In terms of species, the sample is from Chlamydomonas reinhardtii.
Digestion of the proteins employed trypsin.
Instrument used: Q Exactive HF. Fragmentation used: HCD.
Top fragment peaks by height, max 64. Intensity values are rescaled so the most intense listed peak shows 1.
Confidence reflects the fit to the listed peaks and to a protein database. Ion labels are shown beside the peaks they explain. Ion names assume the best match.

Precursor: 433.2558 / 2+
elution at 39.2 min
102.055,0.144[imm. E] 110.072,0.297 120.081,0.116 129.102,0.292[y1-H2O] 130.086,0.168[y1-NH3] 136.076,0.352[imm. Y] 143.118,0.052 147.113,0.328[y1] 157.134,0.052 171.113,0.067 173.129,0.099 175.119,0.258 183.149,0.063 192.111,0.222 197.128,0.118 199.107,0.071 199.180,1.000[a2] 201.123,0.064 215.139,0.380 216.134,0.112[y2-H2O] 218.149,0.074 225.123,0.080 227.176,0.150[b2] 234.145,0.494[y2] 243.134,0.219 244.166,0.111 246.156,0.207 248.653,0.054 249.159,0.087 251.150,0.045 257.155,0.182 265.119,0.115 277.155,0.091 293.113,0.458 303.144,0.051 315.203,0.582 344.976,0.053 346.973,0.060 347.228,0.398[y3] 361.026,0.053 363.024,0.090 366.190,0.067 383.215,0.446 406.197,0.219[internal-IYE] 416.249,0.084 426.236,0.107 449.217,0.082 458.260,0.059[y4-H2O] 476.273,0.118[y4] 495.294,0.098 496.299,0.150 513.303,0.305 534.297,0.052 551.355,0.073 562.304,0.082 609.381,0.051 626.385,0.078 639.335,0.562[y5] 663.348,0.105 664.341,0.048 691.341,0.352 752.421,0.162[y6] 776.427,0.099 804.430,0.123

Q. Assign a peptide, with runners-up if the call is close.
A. IIYELSK
Confidence: 0.99
Next best: nothing close

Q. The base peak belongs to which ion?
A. The peak at m/z 199.180 belongs to a2, i.e. the first 2 residues (II), charge 1+, minus CO.